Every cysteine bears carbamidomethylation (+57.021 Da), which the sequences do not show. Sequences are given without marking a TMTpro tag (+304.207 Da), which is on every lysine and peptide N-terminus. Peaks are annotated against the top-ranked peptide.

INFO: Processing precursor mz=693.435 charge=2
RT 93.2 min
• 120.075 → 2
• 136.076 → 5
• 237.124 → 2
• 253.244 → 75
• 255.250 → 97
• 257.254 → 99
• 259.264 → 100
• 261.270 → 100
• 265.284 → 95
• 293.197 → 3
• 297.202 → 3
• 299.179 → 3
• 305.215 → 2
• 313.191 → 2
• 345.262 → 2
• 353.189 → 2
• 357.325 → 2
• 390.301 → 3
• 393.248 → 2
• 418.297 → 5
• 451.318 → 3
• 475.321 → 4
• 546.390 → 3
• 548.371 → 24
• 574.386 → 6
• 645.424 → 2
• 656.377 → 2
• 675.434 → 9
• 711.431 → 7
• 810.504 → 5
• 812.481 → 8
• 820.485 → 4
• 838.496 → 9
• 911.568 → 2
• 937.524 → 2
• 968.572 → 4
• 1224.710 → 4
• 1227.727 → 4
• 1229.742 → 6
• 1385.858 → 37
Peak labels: parent 1385.858 | y2 548.371 | b5 838.496 | b4 675.434 | y4 812.481 | y3 711.431 | b3 574.386 | imm(Y) 136.076 | b1 418.297 | a5 810.504 | y6 968.572 | b2 475.321 | b5-H2O 820.485 | a1 390.301 | a3 546.390 | y1 451.318 | tag ion 305.215
Ranking:
- LGVTYPK | 90%
Formula: C53[13C]14H110N10[15N]4O16 | Explained intensity: 18% | Measured neutral mass: 1384.855 Da | Residues whose order the peaks leave open: none

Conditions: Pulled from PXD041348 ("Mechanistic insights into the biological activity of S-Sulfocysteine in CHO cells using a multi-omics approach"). Source species: Cricetulus griseus. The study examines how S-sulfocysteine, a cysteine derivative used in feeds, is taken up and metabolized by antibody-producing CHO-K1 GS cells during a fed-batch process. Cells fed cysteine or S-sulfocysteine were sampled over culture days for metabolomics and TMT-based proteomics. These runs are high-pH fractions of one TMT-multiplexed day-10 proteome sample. Proteolysis: trypsin. The mass spectrometer was timsTOF Pro.